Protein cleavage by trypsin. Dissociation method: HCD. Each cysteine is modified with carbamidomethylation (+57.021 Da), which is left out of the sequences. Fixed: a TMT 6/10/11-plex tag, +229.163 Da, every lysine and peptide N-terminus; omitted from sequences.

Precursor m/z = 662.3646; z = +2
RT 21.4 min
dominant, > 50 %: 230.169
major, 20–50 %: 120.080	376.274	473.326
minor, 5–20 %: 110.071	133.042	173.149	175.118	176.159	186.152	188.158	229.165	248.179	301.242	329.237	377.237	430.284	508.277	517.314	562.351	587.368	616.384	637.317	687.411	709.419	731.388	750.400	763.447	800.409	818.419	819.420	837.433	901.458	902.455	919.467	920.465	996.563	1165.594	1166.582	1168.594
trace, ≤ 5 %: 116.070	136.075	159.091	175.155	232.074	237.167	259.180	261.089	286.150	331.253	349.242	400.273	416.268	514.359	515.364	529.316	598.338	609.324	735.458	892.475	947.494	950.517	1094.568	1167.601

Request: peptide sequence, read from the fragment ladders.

Precursor m/z 662.3646, charge 2+, neutral mass 1322.715 Da.

The y ladder begins at 19.018 (water plus a proton) and is read from the C-terminus:
y1 175.118: +156.100 = R
y 687.411: +512.293 = a gap, left open
y 947.494: +260.083 = perhaps E + M (order unknown)
From the last y ion up to MH+: 376.23 = F with the terminal +229.16

Starting from a proton (1.007), the b series reads from the N-terminus:
b1 377.237: +376.230 = F with the terminal +229.16
b2 508.277: +131.040 = M
b3 637.317: +129.040 = E
b4 750.400: +113.083 = L/I
b5 837.433: +87.033 = S
b6 950.517: +113.084 = L/I
Subtracting water and the last b ion from MH+: 355.19 = a gap, left open

b 950.517 plus y 175.118 differs from the neutral mass plus two protons by 199.09 = perhaps A + Q (order unknown)

Sequence with mass gaps: FMELSL[gap 199.09]R. Leu and Ile weigh the same, so both are written L.

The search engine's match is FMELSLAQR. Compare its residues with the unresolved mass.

Gap 199.09 -> AQ (199.096)
Its calculated mass is 1322.722 Da, and the precursor gives 1322.715.

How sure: 0.99
Fragment annotation: imm. F (120.080) | y1 (175.118) | whole tag (230.169) | y2-17 (286.150) | a1 (349.242) | b1 (377.237) | b2 (508.277) | a3 (609.324) | b3 (637.317) | y6 (687.411) | b4 (750.400) | b5-18 (819.420) | b5 (837.433) | y8 (947.494) | b6 (950.517)